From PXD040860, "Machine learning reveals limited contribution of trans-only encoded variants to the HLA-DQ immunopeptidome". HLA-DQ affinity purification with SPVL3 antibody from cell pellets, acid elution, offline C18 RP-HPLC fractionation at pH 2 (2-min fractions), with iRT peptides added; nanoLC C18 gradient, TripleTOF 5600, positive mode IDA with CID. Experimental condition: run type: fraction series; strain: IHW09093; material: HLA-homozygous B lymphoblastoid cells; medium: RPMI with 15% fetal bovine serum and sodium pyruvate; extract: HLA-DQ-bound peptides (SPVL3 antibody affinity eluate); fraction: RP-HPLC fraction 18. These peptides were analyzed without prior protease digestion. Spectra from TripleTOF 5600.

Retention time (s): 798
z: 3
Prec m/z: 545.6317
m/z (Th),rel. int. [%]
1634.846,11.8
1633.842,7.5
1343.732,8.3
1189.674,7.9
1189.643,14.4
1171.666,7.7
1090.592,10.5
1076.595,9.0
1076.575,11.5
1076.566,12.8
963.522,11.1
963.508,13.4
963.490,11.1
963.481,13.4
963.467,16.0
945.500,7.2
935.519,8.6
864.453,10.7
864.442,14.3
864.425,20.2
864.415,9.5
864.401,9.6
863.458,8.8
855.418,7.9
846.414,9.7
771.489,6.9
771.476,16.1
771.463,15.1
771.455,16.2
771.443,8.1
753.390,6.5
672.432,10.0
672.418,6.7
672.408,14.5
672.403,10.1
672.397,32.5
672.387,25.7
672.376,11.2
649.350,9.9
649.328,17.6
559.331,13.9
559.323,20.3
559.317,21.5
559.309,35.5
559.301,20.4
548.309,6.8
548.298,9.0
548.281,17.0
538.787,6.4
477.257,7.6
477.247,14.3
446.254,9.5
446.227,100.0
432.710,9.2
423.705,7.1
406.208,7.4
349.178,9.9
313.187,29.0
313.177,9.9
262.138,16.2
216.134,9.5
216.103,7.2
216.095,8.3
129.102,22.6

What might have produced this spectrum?
GGKYAATSQVLLPSKD, probability 0.99

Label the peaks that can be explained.
216.10: internal SQ
216.13: internal SK
262.14: y(2)
313.19: internal PSK
349.18: y(3)
406.21: b(4)
423.71: b(9)-H2O++
432.71: b(9)++
446.23: y(4)
477.25: b(5)
538.79: b(11)++
548.28: b(6)
559.31: y(5)
649.33: b(7)
672.40: y(6)
771.46: y(7)
846.41: b(9)-H2O
864.43: b(9)
945.50: b(10)-H2O
963.49: b(10)
1076.58: b(11)
1171.67: b(12)-H2O
1189.64: b(12)

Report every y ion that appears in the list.
y2, y3, y4, y5, y6 and y7.

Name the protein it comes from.
Immunoglobulin heavy constant mu (IGHM, P01871), residues 62 to 77; the same sequence is also encoded elsewhere (other genes: 1).